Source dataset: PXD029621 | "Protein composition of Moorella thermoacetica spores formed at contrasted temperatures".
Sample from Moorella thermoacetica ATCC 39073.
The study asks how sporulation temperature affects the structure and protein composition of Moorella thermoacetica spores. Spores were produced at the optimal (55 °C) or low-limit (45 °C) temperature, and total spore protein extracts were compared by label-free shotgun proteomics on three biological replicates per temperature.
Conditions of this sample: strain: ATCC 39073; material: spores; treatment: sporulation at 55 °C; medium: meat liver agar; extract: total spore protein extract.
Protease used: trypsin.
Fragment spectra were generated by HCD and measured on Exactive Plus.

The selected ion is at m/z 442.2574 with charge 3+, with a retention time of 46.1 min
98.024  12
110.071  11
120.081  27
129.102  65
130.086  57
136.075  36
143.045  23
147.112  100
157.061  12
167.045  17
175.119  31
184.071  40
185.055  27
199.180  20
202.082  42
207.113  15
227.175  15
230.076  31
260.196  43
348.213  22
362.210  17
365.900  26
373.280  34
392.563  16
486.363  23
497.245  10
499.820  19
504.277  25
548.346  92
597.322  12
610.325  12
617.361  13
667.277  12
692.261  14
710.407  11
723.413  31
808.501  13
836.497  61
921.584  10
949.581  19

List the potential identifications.
1. NDPERNLLLIK [high]

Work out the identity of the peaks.
y1-H2O: 129.10
y1-NH3: 130.09
y1: 147.11
a2: 202.08
b2: 230.08
y2: 260.20
y9+++: 365.90
y3: 373.28
y4: 486.36
internal-PERN: 497.25
y8++: 499.82
y9++: 548.35
internal-PERNL: 610.33
internal-PERNLL: 723.41